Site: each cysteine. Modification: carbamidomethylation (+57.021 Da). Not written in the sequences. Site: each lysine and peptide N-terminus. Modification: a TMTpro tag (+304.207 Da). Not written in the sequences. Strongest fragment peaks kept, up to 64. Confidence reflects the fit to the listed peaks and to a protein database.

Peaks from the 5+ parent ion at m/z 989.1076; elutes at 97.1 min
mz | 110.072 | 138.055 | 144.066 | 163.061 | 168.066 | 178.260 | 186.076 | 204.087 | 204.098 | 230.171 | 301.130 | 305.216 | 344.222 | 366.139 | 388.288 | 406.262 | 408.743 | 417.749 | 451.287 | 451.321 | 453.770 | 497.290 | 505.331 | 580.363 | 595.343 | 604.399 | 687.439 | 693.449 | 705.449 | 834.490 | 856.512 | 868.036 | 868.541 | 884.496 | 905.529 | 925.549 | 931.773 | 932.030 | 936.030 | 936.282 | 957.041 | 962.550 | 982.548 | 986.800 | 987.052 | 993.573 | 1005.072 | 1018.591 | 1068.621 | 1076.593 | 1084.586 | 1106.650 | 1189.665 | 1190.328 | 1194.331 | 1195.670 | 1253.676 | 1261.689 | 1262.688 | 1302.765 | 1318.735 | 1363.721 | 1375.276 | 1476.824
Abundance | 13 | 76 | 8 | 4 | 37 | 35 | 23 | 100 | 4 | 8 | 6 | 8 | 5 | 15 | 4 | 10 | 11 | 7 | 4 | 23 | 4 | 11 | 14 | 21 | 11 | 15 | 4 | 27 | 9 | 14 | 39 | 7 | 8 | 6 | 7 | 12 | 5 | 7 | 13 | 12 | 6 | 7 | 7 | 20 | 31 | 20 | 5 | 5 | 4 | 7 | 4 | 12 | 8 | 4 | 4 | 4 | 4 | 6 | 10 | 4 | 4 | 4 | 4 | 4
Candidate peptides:
1. TVVTEAGNLLKDNATQEEILHYLEK carrying about 1200 Da of N-glycan of unsettled composition: probable, 90%
Ions assigned:
| m/z | ion |
|---|---|
| 451.321 | y1 |
| 580.363 | y2 |
| 693.449 | y3 |
| 856.512 | y4 |
| 993.573 | y5 |
| 497.290 | y5^2 |
| 1106.650 | y6 |
| 406.262 | b1 |
| 505.331 | b2 |
| 604.399 | b3 |
| 705.449 | b4 |
| 834.490 | b5 |
| 905.529 | b6 |
| 962.550 | b7 |
| 1076.593 | b8 |
| 1302.765 | b10 |
| 868.036 | b11^2 |
| 925.549 | b12^2 |
| 1068.621 | b15^2 |
| 1261.689 | b18^2 |
| 687.439 | b4-H2O |
| 138.055 | HexNAc fragment |
| 144.066 | HexNAc fragment |
| 168.066 | HexNAc-2H2O |
| 186.076 | HexNAc-H2O |
| 204.087 | HexNAc |
| 366.139 | HexHexNAc |
| 936.030 | Y0^4 |
| 986.800 | Y1^4 |
| 301.130 | internal HY |
| 110.072 | H immonium |
| 305.216 | cleaved tag |
| 868.541 | b11^2 M+1 |
| 936.282 | Y0^4 M+1 |
| 987.052 | Y1^4 M+1 |

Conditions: Source species: Mus musculus. Sample conditions: material: heart. Proteins were subjected to digestion with trypsin. Instrument = Orbitrap Fusion Lumos; fragmentation = HCD.